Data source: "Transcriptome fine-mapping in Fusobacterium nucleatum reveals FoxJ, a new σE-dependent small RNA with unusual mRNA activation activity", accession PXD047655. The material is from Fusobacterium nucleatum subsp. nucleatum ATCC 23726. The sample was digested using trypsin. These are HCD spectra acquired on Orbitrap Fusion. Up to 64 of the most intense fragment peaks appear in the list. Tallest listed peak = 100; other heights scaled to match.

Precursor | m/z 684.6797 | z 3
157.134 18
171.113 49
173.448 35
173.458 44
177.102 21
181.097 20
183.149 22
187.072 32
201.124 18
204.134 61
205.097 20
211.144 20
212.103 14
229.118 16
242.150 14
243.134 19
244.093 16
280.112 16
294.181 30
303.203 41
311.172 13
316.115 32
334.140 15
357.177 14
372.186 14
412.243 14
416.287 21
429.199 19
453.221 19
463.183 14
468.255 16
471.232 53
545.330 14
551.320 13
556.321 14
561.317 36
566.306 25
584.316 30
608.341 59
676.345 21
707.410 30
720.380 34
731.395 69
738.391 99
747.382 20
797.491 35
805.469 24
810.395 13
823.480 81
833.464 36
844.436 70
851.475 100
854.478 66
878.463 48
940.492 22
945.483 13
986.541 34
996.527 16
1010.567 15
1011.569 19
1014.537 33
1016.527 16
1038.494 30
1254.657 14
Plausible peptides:
* EANRIPGIYC[Carbamidomethyl]FGEELVGK, probability 99%
Modifications: carbamidomethylation on C10
Peak identities:
  204.134 y2
  303.203 y3
  316.115 int. GEE
  334.140 int. FGE
  416.287 y4
  429.199 int. GEEL
  453.221 b4-H2O
  463.183 int. FGEE
  471.232 b4
  545.330 y5
  556.321 a5
  566.306 b5-H2O
  584.316 b5
  720.380 b7-H2O
  731.395 y7
  738.391 b7
  823.480 a8
  833.464 b8-H2O
  851.475 b8
  878.463 y8
  986.541 a9
  996.527 b9-H2O
  1014.537 b9
  1038.494 y9
Likely co-fragmented peptide: LGADGVFVGSGIFK, 2+, precursor 683.87. Ions: b2 171.113, b3 242.150, y2 294.181, b4 357.177, y5 551.320, y6 608.341, y7 707.410, y8 854.478, y10 1010.567